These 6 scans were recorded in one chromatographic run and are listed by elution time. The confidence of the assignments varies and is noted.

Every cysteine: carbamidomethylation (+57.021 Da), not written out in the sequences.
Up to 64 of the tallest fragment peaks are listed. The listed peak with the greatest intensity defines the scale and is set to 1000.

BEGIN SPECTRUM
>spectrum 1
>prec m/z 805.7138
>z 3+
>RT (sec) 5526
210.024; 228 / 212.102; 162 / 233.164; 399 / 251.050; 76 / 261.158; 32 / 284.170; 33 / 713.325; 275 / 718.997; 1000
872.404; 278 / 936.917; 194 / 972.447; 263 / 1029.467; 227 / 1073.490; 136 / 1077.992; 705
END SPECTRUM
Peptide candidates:
- FLPDAEGGVGERNGVSCGSIEHK	60%
Identified fragments:
m/z 718.997: y21^3+
m/z 1077.992: y21^2+
m/z 233.164: a2
m/z 1029.467: y20^2+
m/z 936.917: b19-NH3^2+
m/z 1073.490: y10
m/z 284.170: y2
m/z 261.158: b2

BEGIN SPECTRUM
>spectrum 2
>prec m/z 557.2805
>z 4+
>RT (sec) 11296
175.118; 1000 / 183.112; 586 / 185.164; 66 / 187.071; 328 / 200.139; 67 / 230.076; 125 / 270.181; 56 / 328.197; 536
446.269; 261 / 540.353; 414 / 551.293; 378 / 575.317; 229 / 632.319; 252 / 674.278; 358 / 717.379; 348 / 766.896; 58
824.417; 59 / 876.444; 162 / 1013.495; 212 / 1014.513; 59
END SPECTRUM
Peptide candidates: none found

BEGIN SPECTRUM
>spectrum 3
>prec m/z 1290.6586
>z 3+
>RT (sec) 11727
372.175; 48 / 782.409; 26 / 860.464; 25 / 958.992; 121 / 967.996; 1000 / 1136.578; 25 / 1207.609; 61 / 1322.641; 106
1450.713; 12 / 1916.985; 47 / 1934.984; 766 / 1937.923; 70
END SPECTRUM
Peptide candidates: unknown

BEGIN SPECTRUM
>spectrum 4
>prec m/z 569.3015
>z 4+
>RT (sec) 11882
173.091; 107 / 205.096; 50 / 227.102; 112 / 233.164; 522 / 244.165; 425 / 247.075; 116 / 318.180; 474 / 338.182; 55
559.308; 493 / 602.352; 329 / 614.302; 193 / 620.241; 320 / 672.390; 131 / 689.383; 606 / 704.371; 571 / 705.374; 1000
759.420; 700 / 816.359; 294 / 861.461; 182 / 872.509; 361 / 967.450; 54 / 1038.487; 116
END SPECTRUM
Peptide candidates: no confident match

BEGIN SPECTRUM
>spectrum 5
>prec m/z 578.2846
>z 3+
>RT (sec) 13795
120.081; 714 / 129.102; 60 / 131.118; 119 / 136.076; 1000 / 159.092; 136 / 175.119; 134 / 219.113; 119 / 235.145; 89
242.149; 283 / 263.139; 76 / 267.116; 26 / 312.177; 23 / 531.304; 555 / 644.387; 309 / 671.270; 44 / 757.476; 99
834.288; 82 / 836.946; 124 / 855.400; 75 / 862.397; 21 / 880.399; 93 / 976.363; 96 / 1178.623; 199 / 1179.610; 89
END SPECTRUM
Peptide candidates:
- CGLSDDADAALLGLWR	90%
Identified fragments:
m/z 531.304: y4
m/z 644.387: y5
m/z 159.092: imm W
m/z 175.119: y1
m/z 757.476: y6
m/z 976.363: b10
m/z 834.288: b8

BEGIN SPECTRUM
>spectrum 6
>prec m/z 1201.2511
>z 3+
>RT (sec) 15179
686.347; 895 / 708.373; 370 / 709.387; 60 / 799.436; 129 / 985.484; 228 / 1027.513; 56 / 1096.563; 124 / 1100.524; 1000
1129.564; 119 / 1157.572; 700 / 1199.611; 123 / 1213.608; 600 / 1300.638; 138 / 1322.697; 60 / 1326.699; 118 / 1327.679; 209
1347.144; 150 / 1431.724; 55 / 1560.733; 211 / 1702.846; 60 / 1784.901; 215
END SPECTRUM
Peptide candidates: no reliable match

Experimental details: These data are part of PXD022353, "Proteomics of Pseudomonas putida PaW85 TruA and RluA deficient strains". organism=Pseudomonas putida KT2440. The proteins were cleaved with trypsin. Acquisition was done on LTQ Orbitrap XL.